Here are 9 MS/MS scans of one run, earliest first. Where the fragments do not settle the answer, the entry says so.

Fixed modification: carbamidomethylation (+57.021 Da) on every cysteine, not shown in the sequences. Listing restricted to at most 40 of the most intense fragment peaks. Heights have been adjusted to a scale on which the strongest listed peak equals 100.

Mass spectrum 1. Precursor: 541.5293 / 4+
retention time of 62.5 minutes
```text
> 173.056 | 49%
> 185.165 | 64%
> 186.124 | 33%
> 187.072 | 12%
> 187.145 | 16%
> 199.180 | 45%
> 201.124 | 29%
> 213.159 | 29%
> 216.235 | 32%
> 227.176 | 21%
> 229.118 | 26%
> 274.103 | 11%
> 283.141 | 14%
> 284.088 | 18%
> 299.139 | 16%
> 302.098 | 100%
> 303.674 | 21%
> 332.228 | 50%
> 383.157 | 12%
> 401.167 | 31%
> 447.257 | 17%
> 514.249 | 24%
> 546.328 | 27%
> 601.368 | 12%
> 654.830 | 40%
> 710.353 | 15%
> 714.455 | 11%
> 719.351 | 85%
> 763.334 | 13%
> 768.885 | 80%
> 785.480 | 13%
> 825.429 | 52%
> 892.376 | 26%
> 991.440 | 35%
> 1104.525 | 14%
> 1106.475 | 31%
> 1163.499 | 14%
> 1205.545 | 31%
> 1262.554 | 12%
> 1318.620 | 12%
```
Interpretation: N[Deamidated]GEVLLVENTRFEDVDGKK (prob. 0.95)
Elemental formula: C93H151N25O34
Calculated mass: 2162.0855 Da
Labelled peaks: 332.228 y_3, 447.257 y_4, 546.328 y_5, 654.830 y_11++, 719.351 y_12++, 768.885 y_13++, 825.429 y_14++, 173.056 b_2, 302.098 b_3, 401.167 b_4, 514.249 b_5, 710.353 y_12-H2O++, 284.088 b_3-H2O, 383.157 b_4-H2O, 274.103 a_3, 185.165 int VL-CO, 186.124 int GK, 187.072 int GE, 199.180 int LL-CO, 201.124 int EV-CO, 213.159 int VL, 227.176 int LL, 229.118 int EV

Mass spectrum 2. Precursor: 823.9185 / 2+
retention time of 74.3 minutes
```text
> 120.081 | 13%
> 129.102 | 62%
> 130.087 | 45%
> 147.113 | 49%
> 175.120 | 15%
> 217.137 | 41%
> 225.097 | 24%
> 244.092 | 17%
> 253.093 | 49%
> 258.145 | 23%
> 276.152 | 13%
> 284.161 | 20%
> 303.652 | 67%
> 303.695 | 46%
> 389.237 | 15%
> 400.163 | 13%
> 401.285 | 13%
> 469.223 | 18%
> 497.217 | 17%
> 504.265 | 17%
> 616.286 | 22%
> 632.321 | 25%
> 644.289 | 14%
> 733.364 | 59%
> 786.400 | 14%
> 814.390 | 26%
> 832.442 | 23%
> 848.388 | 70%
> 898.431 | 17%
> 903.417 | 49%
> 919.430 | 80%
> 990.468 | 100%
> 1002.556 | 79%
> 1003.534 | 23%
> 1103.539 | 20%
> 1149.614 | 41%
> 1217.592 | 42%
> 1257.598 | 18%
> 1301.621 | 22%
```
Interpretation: MIDHFGITVQDLEK via the M+1 peak (prob. 0.99)
Elemental formula: C73H116N18O23S
Calculated mass: 1644.8181 Da
Labelled peaks: 147.113 y_1, 276.152 y_2, 389.237 y_3, 504.265 y_4, 632.321 y_5, 832.442 y_7, 1002.556 y_9, 1149.614 y_10, 497.217 b_4, 644.289 b_5, 814.390 b_7, 1257.598 b_11, 129.102 y_1-H2O, 130.087 y_1-NH3, 258.145 y_2-H2O, 217.137 a_2, 469.223 a_4, 616.286 a_5, 786.400 a_7, 400.163 int DHF, 120.081 imm(F)

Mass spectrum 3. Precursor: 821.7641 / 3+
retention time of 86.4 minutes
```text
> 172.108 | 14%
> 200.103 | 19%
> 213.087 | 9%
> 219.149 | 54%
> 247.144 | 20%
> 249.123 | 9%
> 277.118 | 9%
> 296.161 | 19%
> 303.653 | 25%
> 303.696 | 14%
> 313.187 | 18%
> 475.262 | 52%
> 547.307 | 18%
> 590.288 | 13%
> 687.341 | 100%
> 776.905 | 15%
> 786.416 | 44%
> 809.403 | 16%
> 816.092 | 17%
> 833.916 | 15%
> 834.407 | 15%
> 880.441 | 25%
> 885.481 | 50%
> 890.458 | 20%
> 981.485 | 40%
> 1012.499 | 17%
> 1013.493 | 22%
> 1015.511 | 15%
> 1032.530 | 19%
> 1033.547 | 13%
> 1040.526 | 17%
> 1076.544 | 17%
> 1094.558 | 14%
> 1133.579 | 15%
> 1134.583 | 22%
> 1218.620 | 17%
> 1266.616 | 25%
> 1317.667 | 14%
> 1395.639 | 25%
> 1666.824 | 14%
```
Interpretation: QALASNVIDAYVSERPE[Methyl]ALSSTK (prob. 0.15); or QALASNVIDAYVSE[Methyl]RPEALSSTK (prob. 0.15)
These differ only in where the modification sits.
Labelled peaks under the best match: 1218.620 y_11, 1666.824 y_15, 833.916 y_15++, 890.458 y_16++, 1040.526 y_19++, 200.103 b_2, 313.187 b_3, 809.403 b_15++, 296.161 b_3-NH3, 172.108 a_2, 816.092 precursor-NH3+++

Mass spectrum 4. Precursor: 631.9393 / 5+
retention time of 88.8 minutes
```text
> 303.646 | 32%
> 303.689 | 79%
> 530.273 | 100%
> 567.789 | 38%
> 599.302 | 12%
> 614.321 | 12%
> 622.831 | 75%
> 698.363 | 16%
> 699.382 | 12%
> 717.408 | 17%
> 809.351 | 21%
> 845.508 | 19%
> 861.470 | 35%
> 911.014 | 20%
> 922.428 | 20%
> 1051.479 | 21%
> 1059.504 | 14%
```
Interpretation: GLANEHTQAGIEIVGYKTQDAIKDALLSAK via the M+1 peak (prob. 0.55)
Labelled peaks: 717.408 y_7, 845.508 y_8, 861.470 y_16++, 911.014 y_17++, 922.428 b_9

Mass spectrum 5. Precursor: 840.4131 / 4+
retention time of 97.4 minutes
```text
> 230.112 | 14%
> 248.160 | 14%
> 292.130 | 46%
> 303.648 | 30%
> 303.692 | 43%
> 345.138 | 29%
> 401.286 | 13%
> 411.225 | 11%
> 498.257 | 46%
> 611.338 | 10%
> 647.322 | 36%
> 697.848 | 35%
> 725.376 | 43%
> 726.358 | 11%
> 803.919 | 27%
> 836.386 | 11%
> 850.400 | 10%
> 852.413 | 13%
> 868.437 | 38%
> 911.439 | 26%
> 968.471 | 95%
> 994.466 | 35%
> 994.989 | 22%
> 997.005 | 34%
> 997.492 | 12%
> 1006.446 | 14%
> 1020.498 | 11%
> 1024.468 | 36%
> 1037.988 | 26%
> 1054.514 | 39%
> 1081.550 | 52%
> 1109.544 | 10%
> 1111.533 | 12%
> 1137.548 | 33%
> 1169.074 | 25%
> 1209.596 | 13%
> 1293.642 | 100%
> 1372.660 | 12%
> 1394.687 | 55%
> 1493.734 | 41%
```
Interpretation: YQKTEWTSIFSGLDSDKYQIGAN[Deamidated]NISYTK (prob. 0.90); or YQKTEWTSIFSGLDSDKYQIGANN[Deamidated]ISYTK (prob. 0.10)
These differ only in where the modification sits.
Elemental formula: C151H224N36O51
Calculated mass: 3357.6041 Da
Labelled peaks under the best match: 248.160 y_2, 411.225 y_3, 498.257 y_4, 611.338 y_5, 725.376 y_6, 911.439 y_8, 968.471 y_9, 1081.550 y_10, 1209.596 y_11, 1372.660 y_12, 994.466 y_18++, 1037.988 y_19++, 1111.533 y_20++, 292.130 b_2, 836.386 b_6, 1024.468 b_8, 1137.548 b_9, 1006.446 b_8-H2O

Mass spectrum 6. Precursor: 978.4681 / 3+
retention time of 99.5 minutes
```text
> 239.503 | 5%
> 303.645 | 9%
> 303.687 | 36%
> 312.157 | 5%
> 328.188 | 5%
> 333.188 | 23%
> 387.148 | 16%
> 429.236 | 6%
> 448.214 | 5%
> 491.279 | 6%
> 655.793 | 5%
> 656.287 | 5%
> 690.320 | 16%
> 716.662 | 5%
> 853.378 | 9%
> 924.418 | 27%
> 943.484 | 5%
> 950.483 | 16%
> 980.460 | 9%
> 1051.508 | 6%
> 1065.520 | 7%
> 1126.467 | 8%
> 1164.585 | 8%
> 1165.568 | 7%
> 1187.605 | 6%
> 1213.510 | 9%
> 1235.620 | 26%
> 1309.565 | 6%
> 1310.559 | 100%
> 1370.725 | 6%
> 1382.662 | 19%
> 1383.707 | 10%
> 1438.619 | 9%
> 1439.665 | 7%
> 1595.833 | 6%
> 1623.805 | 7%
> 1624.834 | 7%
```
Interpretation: AIATDDIHIDVAFLGAPSSDAYGNAN[Deamidated]GTR (prob. 0.90)
Elemental formula: C126H193N35O46
Calculated mass: 2932.3839 Da
Labelled peaks: 333.188 y_3, 448.214 y_4, 690.320 y_7, 853.378 y_8, 924.418 y_9, 1126.467 y_11, 1213.510 y_12, 1310.559 y_13, 655.793 y_13++, 1438.619 y_15, 950.483 b_9, 1065.520 b_10, 1164.585 b_11, 1235.620 b_12, 1165.568 y_23-NH3++, 328.188 int IDV, 387.148 int PSSD

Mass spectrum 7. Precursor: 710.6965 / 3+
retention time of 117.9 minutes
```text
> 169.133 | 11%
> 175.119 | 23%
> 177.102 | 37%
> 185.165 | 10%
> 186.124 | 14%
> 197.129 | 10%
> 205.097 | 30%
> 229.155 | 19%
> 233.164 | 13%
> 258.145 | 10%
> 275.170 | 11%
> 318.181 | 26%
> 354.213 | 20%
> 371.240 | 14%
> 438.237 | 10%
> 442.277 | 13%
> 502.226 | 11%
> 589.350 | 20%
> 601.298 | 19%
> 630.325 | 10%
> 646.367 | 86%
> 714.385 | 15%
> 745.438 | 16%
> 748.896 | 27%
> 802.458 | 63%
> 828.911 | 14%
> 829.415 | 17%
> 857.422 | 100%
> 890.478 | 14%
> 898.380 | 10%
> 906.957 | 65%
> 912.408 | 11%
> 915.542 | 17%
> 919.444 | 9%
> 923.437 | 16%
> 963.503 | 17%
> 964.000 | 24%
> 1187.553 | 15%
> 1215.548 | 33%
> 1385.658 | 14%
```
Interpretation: GFIVGCPVAYELGVGFAPVR with a sodium ion in place of a proton (+21.982 Da); the site is not settled (prob. 0.90)
Labelled peaks: 175.119 y_1, 371.240 y_3, 186.124 y_3++, 442.277 y_4, 589.350 y_5, 646.367 y_6, 745.438 y_7, 802.458 y_8, 915.542 y_9, 748.896 y_14++, 828.911 y_15++, 857.422 y_16++, 906.957 y_17++, 963.503 y_18++, 205.097 b_2, 318.181 b_3, 1215.548 b_11, 1385.658 b_13, 354.213 y_3-NH3, 177.102 a_2, 1187.553 a_11, 169.133 int PV-CO, 197.129 int PV, 829.415 y_15++ 13C, 964.000 y_18++ 13C

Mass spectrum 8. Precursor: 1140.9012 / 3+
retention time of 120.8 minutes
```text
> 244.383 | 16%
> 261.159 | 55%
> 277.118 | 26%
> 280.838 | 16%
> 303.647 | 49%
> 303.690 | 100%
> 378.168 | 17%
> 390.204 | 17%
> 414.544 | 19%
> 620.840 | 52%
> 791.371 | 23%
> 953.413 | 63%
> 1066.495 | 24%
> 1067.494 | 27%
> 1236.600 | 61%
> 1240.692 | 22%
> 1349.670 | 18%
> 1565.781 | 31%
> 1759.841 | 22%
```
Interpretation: IFETTTAQILDEVAQGHSEIGIIYMNQQNR via the M+1 peak (prob. 0.55)
Labelled peaks: 953.413 y_7, 1066.495 y_8, 1236.600 y_10, 1349.670 y_11, 1565.781 y_13, 1759.841 y_15, 261.159 b_2, 390.204 b_3, 277.118 int FE, 1067.494 y_8 13C

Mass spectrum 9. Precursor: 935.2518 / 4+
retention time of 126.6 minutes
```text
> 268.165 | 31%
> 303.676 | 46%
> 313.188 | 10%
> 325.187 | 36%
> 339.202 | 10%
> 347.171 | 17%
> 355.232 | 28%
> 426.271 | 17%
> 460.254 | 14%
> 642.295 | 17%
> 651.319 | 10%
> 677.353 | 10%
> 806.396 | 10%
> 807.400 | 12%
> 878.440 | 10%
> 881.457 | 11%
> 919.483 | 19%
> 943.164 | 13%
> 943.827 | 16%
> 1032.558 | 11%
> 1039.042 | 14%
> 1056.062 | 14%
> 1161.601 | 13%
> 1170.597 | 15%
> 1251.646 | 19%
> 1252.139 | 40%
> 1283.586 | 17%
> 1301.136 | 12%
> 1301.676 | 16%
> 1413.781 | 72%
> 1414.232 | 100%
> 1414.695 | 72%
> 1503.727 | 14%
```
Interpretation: LIQAFAPGIPQVYYVGFLAGKN[Deamidated]DLELLESTKEGR (prob. 0.40); or LIQAFAPGIPQ[Deamidated]VYYVGFLAGKNDLELLESTKEGR (prob. 0.10)
These differ only in where the modification sits.
Labelled peaks under the best match: 677.353 y_6, 806.396 y_7, 919.483 y_8, 460.254 y_8++, 1032.558 y_9, 1161.601 y_10, 1170.597 y_21++, 1252.139 y_22++, 1301.676 y_23++, 1414.232 y_25++, 943.164 y_25+++, 355.232 b_3, 426.271 b_4, 268.165 int PGI, 313.188 int IQA, 325.187 int PQV, 339.202 int IPQ, 347.171 int QAF

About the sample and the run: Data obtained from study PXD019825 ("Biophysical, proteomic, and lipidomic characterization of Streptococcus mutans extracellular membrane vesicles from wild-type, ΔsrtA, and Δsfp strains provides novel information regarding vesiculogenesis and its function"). Source organism: Streptococcus mutans serotype C. Experimental condition: material: cytoplasmic membrane; medium: Terleckyj defined medium; genotype: wild type. Digest: trypsin. Mass spectrometer used: Q Exactive HF.